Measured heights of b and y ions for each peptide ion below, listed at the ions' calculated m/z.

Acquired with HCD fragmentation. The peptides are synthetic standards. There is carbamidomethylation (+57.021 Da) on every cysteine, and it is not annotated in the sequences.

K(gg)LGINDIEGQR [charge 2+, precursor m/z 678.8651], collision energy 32
175.119 60 y1
356.229 120 b2
360.199 100 y3
413.251 60 b3
489.242 80 y4
526.335 30 b4
602.326 140 y5
717.353 70 y6
831.396 270 y7
944.480 90 y8
1001.501 999 y9
1114.585 170 y10

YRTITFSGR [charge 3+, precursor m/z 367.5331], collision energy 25
160.090 30 y3++
175.119 90 y1
211.113 20 b3++
232.140 150 y2
233.624 100 y4++
284.148 10 y5++
318.179 150 b5++
319.172 999 y3
320.172 170 b2
421.219 310 b3
466.241 869 y4
469.264 20 y8++
534.303 420 b4
567.289 310 y5
635.351 260 b5
782.420 30 b6

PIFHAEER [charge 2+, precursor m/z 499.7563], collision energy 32
175.119 260 y1
211.144 330 b2
304.162 220 y2
321.154 370 y5++
358.213 40 b3
394.688 380 y6++
433.204 40 y3
451.230 110 y7++
504.241 380 y4
641.300 509 y5
788.369 999 y6
901.453 140 y7